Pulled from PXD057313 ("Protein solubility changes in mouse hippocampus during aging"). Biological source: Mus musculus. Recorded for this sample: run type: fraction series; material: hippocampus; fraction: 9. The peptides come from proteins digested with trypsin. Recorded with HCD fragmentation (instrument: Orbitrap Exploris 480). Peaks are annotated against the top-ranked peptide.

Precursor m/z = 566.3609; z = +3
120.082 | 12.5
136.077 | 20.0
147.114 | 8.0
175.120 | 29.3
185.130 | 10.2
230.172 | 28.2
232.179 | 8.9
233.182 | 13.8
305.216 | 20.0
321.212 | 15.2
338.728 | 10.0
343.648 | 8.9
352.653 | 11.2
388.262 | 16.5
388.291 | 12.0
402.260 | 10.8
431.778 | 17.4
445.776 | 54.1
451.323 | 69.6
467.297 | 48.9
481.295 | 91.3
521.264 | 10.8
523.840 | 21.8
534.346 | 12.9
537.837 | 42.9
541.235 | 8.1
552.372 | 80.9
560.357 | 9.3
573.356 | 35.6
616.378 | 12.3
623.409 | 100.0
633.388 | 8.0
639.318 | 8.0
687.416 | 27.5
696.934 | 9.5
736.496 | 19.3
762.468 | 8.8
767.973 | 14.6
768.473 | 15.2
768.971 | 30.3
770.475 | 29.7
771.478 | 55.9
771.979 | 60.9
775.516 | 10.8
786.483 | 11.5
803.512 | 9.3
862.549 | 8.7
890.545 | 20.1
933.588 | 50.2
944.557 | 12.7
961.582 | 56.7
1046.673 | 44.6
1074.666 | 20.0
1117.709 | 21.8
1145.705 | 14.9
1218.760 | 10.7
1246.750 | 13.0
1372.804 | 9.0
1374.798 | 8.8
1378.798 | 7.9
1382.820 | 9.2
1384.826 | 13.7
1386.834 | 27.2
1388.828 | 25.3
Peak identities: 451.323 = y(1), 552.372 = y(2), 623.409 = y(3), 736.496 = y(4), 803.512 = b(5), 402.260 = b(5)++, 890.545 = b(6), 445.776 = b(6)++, 961.582 = b(7), 481.295 = b(7)++, 1074.666 = b(8), 537.837 = b(8)++, 1145.705 = b(9), 573.356 = b(9)++, 1246.750 = b(10), 616.378 = b(3)-NH3, 687.416 = b(4)-NH3, 786.483 = b(5)-NH3, 944.557 = b(7)-NH3, 775.516 = a(5), 862.549 = a(6), 933.588 = a(7), 1046.673 = a(8), 1117.709 = a(9), 1218.760 = a(10), 560.357 = p-H2O+++, 185.130 = int(AI), 305.216 = cleaved tag
Best candidate: [TMTpro]-RTAAVSAIATK[TMTpro]
Confidence: 99%
Mods: a TMTpro tag on the N-terminus and a TMTpro tag on K11; Precursor error: +6.8 ppm; Share of listed intensity explained: 58%; Bonds covered: 6 of 10; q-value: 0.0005; Species: Mus musculus